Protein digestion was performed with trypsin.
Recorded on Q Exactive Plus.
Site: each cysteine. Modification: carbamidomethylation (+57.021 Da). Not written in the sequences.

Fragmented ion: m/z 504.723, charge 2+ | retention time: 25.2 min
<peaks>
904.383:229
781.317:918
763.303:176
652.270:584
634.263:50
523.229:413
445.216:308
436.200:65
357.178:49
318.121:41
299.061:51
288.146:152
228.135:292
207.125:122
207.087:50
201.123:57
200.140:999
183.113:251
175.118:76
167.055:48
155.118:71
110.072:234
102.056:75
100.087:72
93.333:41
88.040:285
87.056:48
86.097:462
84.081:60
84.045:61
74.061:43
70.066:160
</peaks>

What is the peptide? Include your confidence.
{"NLEEGGSM[Oxidation]R": "95%"}

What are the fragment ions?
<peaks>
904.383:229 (unknown)
781.317:918 (y(7))
763.303:176 (y(7)-H2O)
652.270:584 (y(6))
634.263:50 (y(6)-H2O)
523.229:413 (y(5))
445.216:308 (unknown)
436.200:65 (unknown)
357.178:49 (b(3))
318.121:41 (y(6)-NH3²⁺)
299.061:51 (unknown)
288.146:152 (unknown)
228.135:292 (b(2))
207.125:122 (unknown)
207.087:50 (unknown)
201.123:57 (unknown)
200.140:999 (a(2))
183.113:251 (unknown)
175.118:76 (y(1))
167.055:48 (unknown)
155.118:71 (unknown)
110.072:234 (unknown)
102.056:75 (Imm-E)
100.087:72 (unknown)
93.333:41 (unknown)
88.040:285 (unknown)
87.056:48 (a(1))
86.097:462 (Imm-L/I)
84.081:60 (unknown)
84.045:61 (Imm-E-H2O)
74.061:43 (unknown)
70.066:160 (unknown)
</peaks>

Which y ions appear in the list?
y1, y5, y6 and y7.